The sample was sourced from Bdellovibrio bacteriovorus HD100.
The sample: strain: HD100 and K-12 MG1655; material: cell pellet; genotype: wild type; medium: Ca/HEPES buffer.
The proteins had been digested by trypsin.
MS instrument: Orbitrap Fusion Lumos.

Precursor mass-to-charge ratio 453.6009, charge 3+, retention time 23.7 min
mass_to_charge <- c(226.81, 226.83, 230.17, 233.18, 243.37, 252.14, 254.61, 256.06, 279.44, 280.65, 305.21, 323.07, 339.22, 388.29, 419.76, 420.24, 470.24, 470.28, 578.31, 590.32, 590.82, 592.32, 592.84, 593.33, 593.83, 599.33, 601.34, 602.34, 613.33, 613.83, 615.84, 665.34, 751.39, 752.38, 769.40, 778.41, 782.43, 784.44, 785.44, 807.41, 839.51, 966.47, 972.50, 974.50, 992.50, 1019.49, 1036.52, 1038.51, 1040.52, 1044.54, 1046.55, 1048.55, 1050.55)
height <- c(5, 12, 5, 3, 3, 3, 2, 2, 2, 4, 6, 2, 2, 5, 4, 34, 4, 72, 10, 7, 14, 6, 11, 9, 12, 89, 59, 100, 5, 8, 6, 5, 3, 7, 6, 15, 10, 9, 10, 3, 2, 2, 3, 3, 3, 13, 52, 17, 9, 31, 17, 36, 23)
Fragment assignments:
470.28: y6^2
420.24: b1
578.31: b3
305.21: intact tag
665.34: b4
419.76: y5^2
339.22: y3-NH3^2
Shortlist: {"(tmtpro)-DTGSSK(tmtpro)R": 0.99}
Formula: C44[13C]14H101N13[15N]4O19; Theoretical neutral mass: 1357.7811 Da; Precursor mass error: -0.1 ppm; Matched intensity: 17%; Backbone bonds with an ion: 4 of 6; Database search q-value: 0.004; Organism: Bdellovibrio bacteriovorus; Measured neutral mass: 1357.781 Da; Residues the ladder does not order: S5-R7